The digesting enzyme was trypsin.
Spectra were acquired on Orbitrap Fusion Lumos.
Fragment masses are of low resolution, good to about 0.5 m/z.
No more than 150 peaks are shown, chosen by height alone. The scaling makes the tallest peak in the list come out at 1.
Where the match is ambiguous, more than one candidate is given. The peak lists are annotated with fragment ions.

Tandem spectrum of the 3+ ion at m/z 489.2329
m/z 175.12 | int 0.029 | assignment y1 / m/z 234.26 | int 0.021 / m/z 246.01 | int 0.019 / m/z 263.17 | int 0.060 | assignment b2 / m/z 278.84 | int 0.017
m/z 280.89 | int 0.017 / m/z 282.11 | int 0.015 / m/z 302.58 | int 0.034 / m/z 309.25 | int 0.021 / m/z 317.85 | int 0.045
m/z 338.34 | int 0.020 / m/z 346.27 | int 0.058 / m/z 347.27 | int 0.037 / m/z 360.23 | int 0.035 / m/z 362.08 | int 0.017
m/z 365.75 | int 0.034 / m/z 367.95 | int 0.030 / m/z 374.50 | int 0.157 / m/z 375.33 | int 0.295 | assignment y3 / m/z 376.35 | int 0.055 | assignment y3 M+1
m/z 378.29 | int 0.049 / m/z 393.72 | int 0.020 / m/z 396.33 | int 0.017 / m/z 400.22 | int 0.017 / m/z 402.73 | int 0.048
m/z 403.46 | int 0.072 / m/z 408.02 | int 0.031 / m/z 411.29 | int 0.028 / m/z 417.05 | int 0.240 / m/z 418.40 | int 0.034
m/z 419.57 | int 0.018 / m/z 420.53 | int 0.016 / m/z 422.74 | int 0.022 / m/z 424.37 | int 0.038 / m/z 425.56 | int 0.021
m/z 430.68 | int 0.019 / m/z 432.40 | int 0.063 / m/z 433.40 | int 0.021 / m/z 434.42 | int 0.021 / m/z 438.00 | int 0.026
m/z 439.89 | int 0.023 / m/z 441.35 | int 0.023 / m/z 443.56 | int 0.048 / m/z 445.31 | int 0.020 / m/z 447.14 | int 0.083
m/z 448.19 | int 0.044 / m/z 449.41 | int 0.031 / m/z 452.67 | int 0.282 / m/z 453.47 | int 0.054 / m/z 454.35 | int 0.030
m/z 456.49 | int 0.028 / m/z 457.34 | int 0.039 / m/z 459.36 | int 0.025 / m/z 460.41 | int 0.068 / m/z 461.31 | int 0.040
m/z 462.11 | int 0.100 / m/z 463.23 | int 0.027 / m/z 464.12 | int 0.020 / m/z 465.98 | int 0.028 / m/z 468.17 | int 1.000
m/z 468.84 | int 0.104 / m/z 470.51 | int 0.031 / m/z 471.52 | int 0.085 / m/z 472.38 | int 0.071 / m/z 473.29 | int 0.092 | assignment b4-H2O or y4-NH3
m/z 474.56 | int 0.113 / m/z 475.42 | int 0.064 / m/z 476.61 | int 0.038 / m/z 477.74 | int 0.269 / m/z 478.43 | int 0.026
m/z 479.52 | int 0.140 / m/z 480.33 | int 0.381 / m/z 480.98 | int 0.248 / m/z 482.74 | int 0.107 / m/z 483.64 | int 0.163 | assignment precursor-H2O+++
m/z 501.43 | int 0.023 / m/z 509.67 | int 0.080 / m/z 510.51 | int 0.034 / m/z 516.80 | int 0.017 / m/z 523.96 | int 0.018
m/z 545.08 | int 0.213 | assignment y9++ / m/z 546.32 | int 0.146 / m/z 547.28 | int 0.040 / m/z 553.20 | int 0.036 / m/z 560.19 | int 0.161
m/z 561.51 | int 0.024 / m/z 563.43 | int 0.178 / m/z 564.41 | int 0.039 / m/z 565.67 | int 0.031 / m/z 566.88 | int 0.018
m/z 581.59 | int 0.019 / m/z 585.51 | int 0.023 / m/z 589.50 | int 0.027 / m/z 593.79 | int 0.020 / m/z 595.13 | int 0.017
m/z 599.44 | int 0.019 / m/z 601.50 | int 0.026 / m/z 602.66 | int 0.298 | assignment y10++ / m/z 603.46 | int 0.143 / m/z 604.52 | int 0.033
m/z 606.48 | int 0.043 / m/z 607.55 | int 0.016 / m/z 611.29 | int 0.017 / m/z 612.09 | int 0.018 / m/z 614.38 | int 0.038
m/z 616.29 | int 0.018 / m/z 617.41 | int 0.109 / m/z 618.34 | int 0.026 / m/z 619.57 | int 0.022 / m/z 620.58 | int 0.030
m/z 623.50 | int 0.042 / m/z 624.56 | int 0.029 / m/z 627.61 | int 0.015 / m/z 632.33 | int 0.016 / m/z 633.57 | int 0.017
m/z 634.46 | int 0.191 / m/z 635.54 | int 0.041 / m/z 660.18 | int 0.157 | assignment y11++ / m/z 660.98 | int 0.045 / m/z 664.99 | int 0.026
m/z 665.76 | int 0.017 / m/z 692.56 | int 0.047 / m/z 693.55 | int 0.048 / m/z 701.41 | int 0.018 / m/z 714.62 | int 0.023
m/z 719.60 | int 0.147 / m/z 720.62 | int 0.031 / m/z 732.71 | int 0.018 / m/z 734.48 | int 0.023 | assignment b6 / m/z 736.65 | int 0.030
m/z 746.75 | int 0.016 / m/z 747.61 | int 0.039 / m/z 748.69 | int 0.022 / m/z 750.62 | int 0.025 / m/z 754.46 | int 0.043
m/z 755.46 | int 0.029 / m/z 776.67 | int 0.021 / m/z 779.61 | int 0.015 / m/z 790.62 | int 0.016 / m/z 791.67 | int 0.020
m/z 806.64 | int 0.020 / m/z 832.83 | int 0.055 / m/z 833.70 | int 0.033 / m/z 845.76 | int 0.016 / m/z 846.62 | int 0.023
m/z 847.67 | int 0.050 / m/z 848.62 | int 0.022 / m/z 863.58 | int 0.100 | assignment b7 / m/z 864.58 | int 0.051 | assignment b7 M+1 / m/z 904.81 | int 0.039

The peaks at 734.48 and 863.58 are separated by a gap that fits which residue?
Measured gap 129.10 versus residue mass 129.04: a match to glutamate (E).

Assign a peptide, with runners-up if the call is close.
M[+15.9949]DDLKDELDSLR
Assignment confidence: high

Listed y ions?
y1, y3, y9, y10 and y11.

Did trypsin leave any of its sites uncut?
Total missed: 1 (after K5).